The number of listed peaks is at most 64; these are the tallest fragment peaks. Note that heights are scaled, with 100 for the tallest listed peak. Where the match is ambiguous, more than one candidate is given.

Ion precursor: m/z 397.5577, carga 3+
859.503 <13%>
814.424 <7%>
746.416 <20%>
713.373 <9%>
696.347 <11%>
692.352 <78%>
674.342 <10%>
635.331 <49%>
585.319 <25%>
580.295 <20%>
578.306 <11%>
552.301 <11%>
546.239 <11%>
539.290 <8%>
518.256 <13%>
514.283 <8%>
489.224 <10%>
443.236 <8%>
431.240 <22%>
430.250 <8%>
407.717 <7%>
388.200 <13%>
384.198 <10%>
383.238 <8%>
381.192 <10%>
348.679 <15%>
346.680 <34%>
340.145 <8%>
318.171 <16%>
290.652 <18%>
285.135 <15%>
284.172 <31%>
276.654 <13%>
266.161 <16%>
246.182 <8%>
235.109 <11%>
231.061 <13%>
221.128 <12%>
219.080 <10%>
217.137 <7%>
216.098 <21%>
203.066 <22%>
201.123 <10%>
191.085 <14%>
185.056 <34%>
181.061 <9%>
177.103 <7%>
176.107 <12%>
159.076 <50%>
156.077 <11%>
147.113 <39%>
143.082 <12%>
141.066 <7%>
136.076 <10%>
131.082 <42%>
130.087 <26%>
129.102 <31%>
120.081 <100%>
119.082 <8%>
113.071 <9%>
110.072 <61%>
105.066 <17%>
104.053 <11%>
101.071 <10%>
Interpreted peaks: imm(M) at 104.053 | y1-H2O at 129.102 | y1-NH3 at 130.087 | y2²⁺ at 131.082 | y1 at 147.113 | b2 at 201.123 | y7²⁺ at 430.250 | y9²⁺ at 539.290 | y6 at 746.416 | y7 at 859.503
Candidate peptides: {"LSMLSIRENK": "90%"}
PTMs: none
Theoretical neutral mass: 1189.6489 Da
Mass error: +2.0 ppm
Matched intensity: 17%
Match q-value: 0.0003
Species: Mus musculus
Precursor neutral mass: 1189.651 Da
Residues the ladder does not order: S5-E8

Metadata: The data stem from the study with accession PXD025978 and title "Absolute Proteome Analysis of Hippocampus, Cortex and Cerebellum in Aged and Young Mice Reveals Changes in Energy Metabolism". Species: Mus musculus. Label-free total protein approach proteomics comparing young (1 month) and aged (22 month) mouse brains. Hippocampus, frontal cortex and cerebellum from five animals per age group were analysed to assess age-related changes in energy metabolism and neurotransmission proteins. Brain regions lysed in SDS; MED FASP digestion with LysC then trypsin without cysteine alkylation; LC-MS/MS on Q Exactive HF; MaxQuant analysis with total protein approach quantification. Experimental condition: strain: C57BL/10J; extract: SDS lysate, MED FASP LysC and trypsin digest. Protein digestion was performed with trypsin. Tandem mass spectra were obtained on Q Exactive HF by means of HCD fragmentation.